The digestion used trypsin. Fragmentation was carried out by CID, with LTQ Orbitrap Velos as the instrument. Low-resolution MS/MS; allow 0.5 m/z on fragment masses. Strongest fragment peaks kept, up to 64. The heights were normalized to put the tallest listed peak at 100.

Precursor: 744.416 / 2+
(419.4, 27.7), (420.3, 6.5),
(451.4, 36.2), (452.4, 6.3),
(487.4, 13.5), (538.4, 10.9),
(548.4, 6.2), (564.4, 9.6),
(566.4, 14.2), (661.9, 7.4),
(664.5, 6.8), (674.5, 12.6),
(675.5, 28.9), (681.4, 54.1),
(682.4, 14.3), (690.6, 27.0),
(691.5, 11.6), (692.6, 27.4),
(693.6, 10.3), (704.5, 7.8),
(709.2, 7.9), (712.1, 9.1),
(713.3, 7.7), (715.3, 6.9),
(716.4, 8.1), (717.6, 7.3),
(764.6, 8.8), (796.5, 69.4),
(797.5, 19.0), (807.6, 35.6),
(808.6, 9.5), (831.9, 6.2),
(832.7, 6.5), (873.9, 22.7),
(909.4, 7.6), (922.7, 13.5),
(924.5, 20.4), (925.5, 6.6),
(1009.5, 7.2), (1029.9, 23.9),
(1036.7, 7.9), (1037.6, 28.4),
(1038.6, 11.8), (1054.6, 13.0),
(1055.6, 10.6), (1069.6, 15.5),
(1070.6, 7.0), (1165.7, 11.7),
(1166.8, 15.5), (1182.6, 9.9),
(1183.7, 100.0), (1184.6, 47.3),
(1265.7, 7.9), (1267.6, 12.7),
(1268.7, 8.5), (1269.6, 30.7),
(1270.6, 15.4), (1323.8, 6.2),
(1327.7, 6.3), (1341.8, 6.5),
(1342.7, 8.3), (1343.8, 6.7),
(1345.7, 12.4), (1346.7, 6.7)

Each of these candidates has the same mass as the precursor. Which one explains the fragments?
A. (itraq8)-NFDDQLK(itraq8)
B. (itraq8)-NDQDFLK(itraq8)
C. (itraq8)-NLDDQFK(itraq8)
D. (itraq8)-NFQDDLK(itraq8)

A fits best. Matches (b and y ions) = 12 for A, 7 for B, 4 for C and 8 for D.

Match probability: 99%
Labelled peaks: 451.4 -> y1, 564.4 -> y2, 692.6 -> y3, 807.6 -> y4, 922.7 -> y5, 1069.6 -> y6, 419.4 -> b1, 566.4 -> b2, 681.4 -> b3, 796.5 -> b4, 924.5 -> b5, 1037.6 -> b6, 674.5 -> y3-18, 675.5 -> y3-17, 548.4 -> b2-18, 664.5 -> b3-17, 538.4 -> a2, 420.3 -> b1 isotope, 452.4 -> y1 isotope, 682.4 -> b3 isotope, 693.6 -> y3 isotope, 797.5 -> b4 isotope, 808.6 -> y4 isotope, 925.5 -> b5 isotope, 1038.6 -> b6 isotope, 1070.6 -> y6 isotope